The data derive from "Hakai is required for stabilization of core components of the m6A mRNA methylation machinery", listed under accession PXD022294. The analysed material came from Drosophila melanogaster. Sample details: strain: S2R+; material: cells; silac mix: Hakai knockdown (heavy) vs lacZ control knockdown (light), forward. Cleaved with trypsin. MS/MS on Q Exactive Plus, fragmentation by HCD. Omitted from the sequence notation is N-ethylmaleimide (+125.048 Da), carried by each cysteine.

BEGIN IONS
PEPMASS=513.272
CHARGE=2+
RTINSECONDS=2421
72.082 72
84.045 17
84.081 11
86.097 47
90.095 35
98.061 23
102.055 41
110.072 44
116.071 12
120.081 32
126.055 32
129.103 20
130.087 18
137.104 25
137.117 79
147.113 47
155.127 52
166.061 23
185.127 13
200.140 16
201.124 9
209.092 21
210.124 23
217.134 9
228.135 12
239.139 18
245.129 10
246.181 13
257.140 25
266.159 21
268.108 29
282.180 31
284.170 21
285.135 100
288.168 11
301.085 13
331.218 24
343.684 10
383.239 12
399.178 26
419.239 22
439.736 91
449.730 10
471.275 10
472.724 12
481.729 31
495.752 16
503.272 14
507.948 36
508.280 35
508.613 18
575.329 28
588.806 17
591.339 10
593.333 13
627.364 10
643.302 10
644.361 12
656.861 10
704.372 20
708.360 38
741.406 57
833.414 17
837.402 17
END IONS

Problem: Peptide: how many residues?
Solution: It contains 8 residues.

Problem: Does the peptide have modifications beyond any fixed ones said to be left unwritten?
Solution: Yes, report a heavy SILAC label on K8.

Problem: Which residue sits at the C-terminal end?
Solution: Lysine, i.e. K.

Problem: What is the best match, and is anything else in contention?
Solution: FHNLMVEK[Label:13C(6)15N(2)]
Assignment confidence: 99%
Competing matches: -

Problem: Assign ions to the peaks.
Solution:
y(1)	155.127
y(2)	284.170
y(3)	383.239
y(5)	627.364
y(6)	741.406
y(7)++	439.736
b(2)	285.135
b(3)	399.178
b(5)	643.302
y(1)-H2O	137.117
y(2)-H2O	266.159
a(2)	257.140
immonium V	72.082
immonium E-H2O	84.045
immonium L/I	86.097
immonium E	102.055
immonium H	110.072
immonium F	120.081